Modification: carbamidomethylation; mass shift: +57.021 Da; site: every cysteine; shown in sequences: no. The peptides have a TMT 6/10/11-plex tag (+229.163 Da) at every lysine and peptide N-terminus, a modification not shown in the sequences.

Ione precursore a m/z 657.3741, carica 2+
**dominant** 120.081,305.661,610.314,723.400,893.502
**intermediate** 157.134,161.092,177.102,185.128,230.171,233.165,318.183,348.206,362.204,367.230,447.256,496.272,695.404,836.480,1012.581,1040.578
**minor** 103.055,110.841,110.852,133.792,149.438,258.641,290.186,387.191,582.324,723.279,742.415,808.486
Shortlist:
- HENILGFIAA [99%]
PTMs: only the fixed ones | Monoisotopic mass: 1312.7342 Da | Backbone bonds with an ion: 8 of 9 | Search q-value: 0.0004 | Measured neutral mass: 1312.734 Da | Peptide ends: one end was not made by the enzyme | Order not shown by the fragments: none
Assignments: 120.081: imm(F); 893.502: b6; 610.314: b3; 723.400: b4; 695.404: a4; 836.480: b5; 1012.581: a7; 496.272: b2; 1040.578: b7; 367.230: b1; 161.092: y2; 230.171: intact tag; 447.256: b6++; 185.128: int(IA); 157.134: int(IA-CO); 318.183: int(LGF); 808.486: a5; 582.324: a3

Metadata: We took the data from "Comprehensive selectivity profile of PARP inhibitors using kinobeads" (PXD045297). Origin (species): Homo sapiens. Conditions of this sample: material: lysate mix of HEK293, K-562, HepG2 cells and placenta; method: kinobeads pull-down, TMT labelled. Digestion of the proteins employed trypsin.